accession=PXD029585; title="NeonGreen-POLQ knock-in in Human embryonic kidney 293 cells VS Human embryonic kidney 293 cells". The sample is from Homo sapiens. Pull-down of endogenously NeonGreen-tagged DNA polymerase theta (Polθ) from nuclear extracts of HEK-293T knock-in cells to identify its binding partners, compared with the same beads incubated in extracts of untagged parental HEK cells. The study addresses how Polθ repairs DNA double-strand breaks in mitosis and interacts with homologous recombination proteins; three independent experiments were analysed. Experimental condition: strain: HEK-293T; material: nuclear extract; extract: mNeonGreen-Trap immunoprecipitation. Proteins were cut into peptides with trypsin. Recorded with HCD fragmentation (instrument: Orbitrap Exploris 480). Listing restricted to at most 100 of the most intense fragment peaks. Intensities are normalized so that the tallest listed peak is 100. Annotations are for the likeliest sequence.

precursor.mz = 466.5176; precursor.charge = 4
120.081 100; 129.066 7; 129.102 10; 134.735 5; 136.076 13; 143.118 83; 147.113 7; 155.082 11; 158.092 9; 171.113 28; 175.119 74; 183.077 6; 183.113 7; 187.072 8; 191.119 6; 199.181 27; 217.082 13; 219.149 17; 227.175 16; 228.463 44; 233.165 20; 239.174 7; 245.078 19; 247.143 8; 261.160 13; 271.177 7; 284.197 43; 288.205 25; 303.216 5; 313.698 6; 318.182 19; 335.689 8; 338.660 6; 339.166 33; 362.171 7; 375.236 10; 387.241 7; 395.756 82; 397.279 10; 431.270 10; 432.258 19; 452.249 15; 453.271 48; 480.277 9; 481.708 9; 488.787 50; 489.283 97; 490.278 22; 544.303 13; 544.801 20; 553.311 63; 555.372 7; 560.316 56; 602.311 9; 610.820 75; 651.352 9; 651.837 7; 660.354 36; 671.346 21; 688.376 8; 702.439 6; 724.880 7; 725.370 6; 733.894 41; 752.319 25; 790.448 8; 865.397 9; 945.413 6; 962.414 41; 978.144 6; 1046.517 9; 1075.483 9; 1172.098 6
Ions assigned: 120.081 imm F | 143.118 a2 | 395.756 y6 2+ | 610.820 y10 2+ | 175.119 y1 | 553.311 y9 2+ | 488.787 y8 2+ | 453.271 y7 2+ | 284.197 b3 | 733.894 y12 2+ | 660.354 y11 2+ | 171.113 b2 | 199.181 internal LL-CO | 233.165 internal LF-CO | 544.801 y9-NH3 2+ | 245.078 internal DE | 219.149 internal FV-CO | 227.175 internal LL | 544.303 y9-H2O 2+ | 261.160 internal LF | 217.082 internal DE-CO | 397.279 b4 | 602.311 y10-NH3 2+ | 158.092 y1-NH3 | 480.277 y8-NH3 2+ | 651.352 y11-H2O 2+ | 247.143 internal FV | 187.072 internal AD | 387.241 y6-NH3 2+ | 362.171 internal FVD | 651.837 y11-NH3 2+ | 555.372 y4-NH3 | 724.880 y12-H2O 2+ | 702.439 y5-NH3 | 725.370 y12-NH3 2+ | 303.216 y2
Peptide: GLLLFVDEADAFLRKR
ID confidence: confident
Other candidates: n/a
Calculated monoisotopic mass: 1862.0414 Da
Precursor neutral mass: 1862.041 Da
Residues the ladder does not order: G1-L2, A11-R14